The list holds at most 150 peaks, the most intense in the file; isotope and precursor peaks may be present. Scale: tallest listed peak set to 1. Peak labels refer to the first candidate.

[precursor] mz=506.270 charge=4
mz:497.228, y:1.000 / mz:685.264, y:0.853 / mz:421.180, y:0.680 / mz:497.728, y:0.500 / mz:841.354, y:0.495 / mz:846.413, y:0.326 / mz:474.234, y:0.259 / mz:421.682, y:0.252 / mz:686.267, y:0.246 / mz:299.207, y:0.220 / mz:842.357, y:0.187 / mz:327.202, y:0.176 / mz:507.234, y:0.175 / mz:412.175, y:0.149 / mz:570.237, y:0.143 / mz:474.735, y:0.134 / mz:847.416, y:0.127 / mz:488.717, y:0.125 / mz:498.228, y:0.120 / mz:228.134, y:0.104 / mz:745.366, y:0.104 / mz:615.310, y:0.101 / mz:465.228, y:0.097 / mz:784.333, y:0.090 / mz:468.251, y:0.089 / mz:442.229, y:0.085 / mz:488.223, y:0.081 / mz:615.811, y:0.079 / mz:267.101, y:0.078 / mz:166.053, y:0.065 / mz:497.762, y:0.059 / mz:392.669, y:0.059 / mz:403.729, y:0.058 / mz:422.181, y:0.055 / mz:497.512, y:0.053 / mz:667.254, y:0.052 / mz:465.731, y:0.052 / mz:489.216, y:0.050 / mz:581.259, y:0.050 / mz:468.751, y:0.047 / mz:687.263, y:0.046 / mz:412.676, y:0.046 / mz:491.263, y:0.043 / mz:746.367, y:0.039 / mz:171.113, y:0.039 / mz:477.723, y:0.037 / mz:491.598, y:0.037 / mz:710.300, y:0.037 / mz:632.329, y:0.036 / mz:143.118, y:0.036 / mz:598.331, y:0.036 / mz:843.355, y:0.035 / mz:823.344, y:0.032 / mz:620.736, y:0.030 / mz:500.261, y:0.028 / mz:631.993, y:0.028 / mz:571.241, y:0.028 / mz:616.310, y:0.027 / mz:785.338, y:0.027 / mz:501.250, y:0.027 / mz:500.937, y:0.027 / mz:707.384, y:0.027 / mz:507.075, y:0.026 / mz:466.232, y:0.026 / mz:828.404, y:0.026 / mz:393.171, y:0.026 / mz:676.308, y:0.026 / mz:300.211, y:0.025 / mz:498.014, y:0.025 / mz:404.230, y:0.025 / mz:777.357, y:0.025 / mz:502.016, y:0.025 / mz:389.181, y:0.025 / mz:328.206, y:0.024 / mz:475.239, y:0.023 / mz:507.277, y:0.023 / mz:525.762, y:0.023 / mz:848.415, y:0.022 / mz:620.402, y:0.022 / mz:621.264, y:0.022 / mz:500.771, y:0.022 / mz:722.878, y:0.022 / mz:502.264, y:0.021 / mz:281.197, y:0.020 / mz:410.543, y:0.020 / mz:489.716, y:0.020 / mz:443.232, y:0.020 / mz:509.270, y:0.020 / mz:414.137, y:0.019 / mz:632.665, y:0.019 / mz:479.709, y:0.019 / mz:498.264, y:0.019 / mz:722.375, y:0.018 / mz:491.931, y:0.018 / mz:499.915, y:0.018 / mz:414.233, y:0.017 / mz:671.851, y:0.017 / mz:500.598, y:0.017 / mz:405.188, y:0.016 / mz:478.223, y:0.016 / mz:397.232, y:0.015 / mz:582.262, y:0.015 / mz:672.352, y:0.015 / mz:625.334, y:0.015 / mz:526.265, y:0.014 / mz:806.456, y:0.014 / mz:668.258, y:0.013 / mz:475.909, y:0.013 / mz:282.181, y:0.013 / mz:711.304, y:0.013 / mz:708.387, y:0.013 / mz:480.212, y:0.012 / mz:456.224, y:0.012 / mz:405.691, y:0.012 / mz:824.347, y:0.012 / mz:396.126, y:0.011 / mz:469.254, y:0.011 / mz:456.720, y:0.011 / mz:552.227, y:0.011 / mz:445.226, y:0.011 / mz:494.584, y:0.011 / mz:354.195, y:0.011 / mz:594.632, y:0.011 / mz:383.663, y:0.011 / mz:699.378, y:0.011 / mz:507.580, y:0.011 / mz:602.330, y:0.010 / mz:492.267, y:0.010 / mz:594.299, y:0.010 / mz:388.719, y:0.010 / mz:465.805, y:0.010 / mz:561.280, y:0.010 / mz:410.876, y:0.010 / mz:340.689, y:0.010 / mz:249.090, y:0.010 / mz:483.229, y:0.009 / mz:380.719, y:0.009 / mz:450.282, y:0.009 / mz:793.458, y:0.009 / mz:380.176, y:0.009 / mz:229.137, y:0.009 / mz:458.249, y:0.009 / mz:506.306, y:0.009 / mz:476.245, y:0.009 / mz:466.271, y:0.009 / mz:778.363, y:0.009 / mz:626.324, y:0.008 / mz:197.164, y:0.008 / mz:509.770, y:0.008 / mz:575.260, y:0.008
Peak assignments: 380.719 y_6^2 | 509.270 y_8^2 +QE | 615.310 y_10^2 +PD | 410.543 y_10^3 | 671.851 y_11^2 +L | 722.375 y_12^2 +T | 594.299 y_15^3 +AHE | 631.993 y_16^3 +L | 450.282 b_4 | 340.689 b_6^2 +ET | 793.458 b_7 +L | 397.232 b_7^2 | 500.261 y_8-H2O^2 | 846.413 y_14-H2O^2 | 388.719 b_7-NH3^2 | 502.016 precursor-NH3^4 | 410.876 y_10^3 M+1 | 502.264 precursor-NH3^4 M+1 | 509.770 y_8^2 M+1 | 594.632 y_15^3 M+1 | 615.811 y_10^2 M+1 | 616.310 y_10^2 M+2 | 632.329 y_16^3 M+1 | 632.665 y_16^3 M+2 | 672.352 y_11^2 M+1 | 722.878 y_12^2 M+1
Best candidate: KLAHETLPDQEEKRVQT
How sure: 40%
Other contenders: another sequence or form, 60%
Measured neutral mass: 2021.051 Da

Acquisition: The sample under study is from Chlamydomonas reinhardtii. Recorded for this sample: run type: fraction series; strain: UTEX 90; material: whole-cell native extract; treatment: DSSO crosslinking (0.5 mM, 1 hour); extract: size exclusion chromatography fraction of native extract; fraction: SEC fraction 15. Proteolytic enzyme: chymotrypsin. Instrument: Orbitrap Fusion Lumos; fragmentation: CID.